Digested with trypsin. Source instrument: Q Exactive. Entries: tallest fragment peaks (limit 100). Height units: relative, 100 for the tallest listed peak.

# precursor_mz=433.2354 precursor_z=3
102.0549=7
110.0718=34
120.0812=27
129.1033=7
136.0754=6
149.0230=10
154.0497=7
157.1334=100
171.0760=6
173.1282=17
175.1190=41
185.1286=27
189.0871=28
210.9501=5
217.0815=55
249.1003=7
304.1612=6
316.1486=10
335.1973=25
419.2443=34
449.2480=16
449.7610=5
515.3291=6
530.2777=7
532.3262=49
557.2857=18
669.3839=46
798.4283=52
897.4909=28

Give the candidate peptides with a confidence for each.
{"ALSEVEHLLMR": "almost certain"}

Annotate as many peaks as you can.
175.1190 is y(1), 419.2443 is y(3), 532.3262 is y(4), 669.3839 is y(5), 335.1973 is y(5)²⁺, 798.4283 is y(6), 897.4909 is y(7), 449.2480 is y(7)²⁺, 557.2857 is y(9)²⁺, 185.1286 is b(2), 157.1334 is a(2), 189.0871 is internal SE-CO, 217.0815 is internal SE, 316.1486 is internal SEV, 102.0549 is E immonium, 110.0718 is H immonium